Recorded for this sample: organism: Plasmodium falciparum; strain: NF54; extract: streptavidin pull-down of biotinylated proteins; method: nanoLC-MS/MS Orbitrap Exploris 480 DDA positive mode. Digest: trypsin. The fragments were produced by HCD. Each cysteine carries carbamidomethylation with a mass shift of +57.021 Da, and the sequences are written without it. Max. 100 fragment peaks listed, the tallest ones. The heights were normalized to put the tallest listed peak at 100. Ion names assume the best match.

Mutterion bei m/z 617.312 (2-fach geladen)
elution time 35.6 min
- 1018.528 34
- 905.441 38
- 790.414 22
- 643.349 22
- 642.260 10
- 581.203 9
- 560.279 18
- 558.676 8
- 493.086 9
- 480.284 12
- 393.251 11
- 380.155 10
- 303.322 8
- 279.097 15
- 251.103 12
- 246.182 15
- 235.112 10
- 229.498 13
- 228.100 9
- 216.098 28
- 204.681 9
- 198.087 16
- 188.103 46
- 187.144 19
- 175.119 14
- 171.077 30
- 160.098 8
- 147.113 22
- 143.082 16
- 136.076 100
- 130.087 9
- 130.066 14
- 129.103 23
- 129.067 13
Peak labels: y1 +K = 147.113, y2 +V = 246.182, y3 +F = 393.251, y4 +S = 480.284, y5 +Y = 643.349, y6 +F = 790.414, y7 +D = 905.441, y8 +L = 1018.528, b2 +NT = 216.098, y1-H2O = 129.103, y1-NH3 = 130.087, b2-H2O = 198.087, a2 = 188.103, internal YS = 251.103, Imm-Y = 136.076
Sequence: NTLDFYSFVK
Estimated probability: 99%
PTMs: none; Formula: C59H84N12O17; Calculated monoisotopic mass: 1232.6077 Da; Bonds covered: 8 of 9; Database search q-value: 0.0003